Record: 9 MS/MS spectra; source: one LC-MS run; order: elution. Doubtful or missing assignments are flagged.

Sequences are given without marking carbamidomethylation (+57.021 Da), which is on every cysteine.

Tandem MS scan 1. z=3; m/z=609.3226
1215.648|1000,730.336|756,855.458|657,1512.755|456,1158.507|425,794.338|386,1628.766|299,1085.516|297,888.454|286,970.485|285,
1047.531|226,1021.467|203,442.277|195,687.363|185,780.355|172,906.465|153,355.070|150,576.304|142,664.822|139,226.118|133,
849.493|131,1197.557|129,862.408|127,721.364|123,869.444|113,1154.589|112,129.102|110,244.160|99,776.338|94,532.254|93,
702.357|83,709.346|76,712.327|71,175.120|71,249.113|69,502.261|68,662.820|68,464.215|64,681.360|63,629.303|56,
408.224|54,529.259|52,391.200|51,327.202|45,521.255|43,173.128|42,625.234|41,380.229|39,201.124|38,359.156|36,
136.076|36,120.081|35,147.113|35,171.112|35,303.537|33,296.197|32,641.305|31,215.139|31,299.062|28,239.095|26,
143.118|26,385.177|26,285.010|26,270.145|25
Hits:
* VTLALDKDDPAKED(-h2o)SVK - 0.60
* VTLALDKDDPAKEDS(-h2o)VK - 0.15
* VTLALDKDDPAKE(-h2o)DSVK - 0.10
Labelled peaks for the first candidate: 147.113 is y1, 687.363 is y6, 855.458 is y8, 970.485 is y9, 1085.516 is y10, 664.822 is y12++, 721.364 is y13++, 1512.755 is y14, 576.304 is y16+++, 201.124 is b2, 129.102 is y1-H2O, 296.197 is b3-H2O, 173.128 is a2, 359.156 is int. DKD

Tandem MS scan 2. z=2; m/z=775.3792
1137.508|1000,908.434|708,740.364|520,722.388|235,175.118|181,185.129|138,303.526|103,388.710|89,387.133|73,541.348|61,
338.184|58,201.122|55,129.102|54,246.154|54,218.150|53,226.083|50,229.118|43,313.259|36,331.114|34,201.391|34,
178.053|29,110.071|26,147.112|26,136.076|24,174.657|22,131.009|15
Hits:
* IAVENDGEK(fo)VEYR - 0.90
Labelled peaks: 175.118 is y1, 338.184 is y2, 722.388 is y5, 908.434 is y7, 1137.508 is y9, 185.129 is b2, 201.122 is int. VE-CO, 229.118 is int. VE, 136.076 is immonium Y

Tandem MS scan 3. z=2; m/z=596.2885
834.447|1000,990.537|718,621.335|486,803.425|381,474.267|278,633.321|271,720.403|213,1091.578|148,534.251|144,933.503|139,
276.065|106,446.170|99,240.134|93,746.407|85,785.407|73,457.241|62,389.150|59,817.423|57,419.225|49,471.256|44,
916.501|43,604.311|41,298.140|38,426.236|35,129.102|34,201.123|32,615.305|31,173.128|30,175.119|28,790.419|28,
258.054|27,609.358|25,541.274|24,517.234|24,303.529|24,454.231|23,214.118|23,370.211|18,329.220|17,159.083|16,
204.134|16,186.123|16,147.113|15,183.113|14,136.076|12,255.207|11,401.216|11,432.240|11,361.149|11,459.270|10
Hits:
* (fo)-SCLGIVDNTGK - 0.90
Labelled peaks: 147.113 is y1, 204.134 is y2, 419.225 is y4, 534.251 is y5, 633.321 is y6, 746.407 is y7, 803.425 is y8, 916.501 is y9, 276.065 is b2, 389.150 is b3, 446.170 is b4, 129.102 is y1-H2O, 186.123 is y2-H2O, 401.216 is y4-H2O, 615.305 is y6-H2O, 258.054 is b2-H2O

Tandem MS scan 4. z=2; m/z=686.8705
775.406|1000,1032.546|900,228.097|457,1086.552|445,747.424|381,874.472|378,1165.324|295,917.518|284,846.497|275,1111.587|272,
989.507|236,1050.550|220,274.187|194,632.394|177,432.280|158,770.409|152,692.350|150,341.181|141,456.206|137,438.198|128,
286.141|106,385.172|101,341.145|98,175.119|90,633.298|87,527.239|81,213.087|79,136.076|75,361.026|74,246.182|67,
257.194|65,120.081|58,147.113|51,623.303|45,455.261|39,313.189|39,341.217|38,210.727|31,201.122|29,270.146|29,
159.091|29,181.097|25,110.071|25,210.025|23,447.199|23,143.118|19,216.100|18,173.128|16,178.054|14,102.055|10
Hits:
* (fo)-AAGLDAVDTVSVVK - 0.85
* anything else - 0.15
Labelled peaks: 147.113 is y1, 246.182 is y2, 432.280 is y4, 632.394 is y6, 747.424 is y7, 846.497 is y8, 917.518 is y9, 1032.546 is y10, 228.097 is b3, 341.181 is b4, 456.206 is b5, 527.239 is b6, 438.198 is b5-H2O, 313.189 is a4, 173.128 is int. TV-CO, 201.122 is int. TV, 286.141 is int. GLD

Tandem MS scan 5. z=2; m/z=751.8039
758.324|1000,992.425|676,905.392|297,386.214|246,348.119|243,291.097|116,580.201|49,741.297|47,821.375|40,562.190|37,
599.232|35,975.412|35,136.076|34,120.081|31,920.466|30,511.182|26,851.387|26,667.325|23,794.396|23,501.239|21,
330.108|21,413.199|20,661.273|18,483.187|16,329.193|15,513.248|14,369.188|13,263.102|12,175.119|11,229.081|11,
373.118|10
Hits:
* (fo)-DFGYSFPCDGPGR - 0.85
* anything else - 0.15
Labelled peaks: 175.119 is y1, 329.193 is y3, 386.214 is y4, 501.239 is y5, 661.273 is y6, 758.324 is y7, 905.392 is y8, 992.425 is y9, 291.097 is b2, 348.119 is b3, 511.182 is b4, 369.188 is y4-NH3, 741.297 is y7-NH3, 330.108 is b3-H2O, 580.201 is b5-H2O, 263.102 is a2, 483.187 is a4, 373.118 is int. PCD, 120.081 is immonium F, 136.076 is immonium Y

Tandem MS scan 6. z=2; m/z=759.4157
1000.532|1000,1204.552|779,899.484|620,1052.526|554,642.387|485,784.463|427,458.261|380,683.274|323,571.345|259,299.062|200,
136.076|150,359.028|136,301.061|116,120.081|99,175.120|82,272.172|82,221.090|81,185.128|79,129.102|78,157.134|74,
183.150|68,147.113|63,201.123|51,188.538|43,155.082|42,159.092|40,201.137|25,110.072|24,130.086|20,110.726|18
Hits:
* ALYGLTDAAALTD(-h2o)LK - 0.75
* ALYGLTDAAALT(-h2o)DLK - 0.15
Labelled peaks for the first candidate: 147.113 is y1, 458.261 is y4, 571.345 is y5, 642.387 is y6, 784.463 is y8, 899.484 is y9, 1000.532 is y10, 185.128 is b2, 129.102 is y1-H2O, 130.086 is y1-NH3, 157.134 is a2, 221.090 is int. YG, 136.076 is immonium Y

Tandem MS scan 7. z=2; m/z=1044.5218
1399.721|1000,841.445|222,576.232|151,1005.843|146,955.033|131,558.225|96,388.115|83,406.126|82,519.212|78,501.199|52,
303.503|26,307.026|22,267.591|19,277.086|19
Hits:
* (fo)-M(ox)TELGIPVFNTPGANANAVK - 0.35
* anything else - 0.65
Labelled peaks: 841.445 is y9, 1399.721 is y14, 277.086 is b2, 406.126 is b3, 519.212 is b4, 576.232 is b5, 388.115 is b3-H2O, 501.199 is b4-H2O, 558.225 is b5-H2O

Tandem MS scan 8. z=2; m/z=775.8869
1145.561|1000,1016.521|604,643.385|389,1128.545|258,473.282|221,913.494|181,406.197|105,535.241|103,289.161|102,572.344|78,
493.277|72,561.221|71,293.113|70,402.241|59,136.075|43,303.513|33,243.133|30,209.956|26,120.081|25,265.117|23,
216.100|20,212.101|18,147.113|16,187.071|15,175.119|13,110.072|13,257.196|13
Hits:
* (fo)-TYLENQMAVALGGR - 0.85
* anything else - 0.15
Labelled peaks: 175.119 is y1, 289.161 is y3, 402.241 is y4, 473.282 is y5, 572.344 is y6, 643.385 is y7, 1016.521 is y10, 1145.561 is y11, 293.113 is b2, 406.197 is b3, 535.241 is b4, 1128.545 is y11-NH3, 265.117 is a2, 243.133 is int. LE, 136.075 is immonium Y

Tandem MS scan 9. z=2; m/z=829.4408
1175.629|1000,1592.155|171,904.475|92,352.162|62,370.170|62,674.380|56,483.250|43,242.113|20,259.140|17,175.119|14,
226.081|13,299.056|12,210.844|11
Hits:
* (fo)-VNQIGTITESIEAVR - 0.35
* anything else - 0.65
Labelled peaks: 175.119 is y1, 674.380 is y6, 904.475 is y8, 1175.629 is y11, 242.113 is b2, 370.170 is b3, 483.250 is b4, 352.162 is b3-H2O

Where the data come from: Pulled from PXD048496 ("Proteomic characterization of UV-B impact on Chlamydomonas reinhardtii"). The sample originates from Chlamydomonas reinhardtii. Sample details: material: cells, membrane-enriched pellet; treatment: UV-B; time: 16 h; medium: High Salt Medium. The peptides result from digestion with trypsin. Acquisition was done on Q Exactive HF.